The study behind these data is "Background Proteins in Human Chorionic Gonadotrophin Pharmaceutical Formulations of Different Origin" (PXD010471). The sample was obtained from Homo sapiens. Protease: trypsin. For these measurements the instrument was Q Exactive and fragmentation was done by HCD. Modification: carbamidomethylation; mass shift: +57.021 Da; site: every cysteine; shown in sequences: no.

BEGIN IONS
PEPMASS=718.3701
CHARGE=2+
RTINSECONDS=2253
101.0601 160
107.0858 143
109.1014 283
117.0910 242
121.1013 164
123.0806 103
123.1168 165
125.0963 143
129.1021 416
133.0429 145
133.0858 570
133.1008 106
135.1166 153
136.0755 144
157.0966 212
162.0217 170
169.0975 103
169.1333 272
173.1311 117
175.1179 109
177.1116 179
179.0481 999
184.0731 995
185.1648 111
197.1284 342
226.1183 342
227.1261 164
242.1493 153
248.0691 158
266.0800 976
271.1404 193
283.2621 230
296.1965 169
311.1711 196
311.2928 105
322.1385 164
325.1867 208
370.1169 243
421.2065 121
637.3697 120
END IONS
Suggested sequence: GVNPVVSYAVALSC
Certainty: tentative
Alternatives: none close
Annotation: a2 = 129.1021, imm(C(cam)) = 133.0429, imm(Y) = 136.0755, b2 = 157.0966, y1 = 179.0481, int(AVA) = 242.1493, y2-H2O = 248.0691, y2 = 266.0800, b3 = 271.1404, int(PVV) = 296.1965, int(VNP) = 311.1711, int(SYA) = 322.1385, int(VSYA) = 421.2065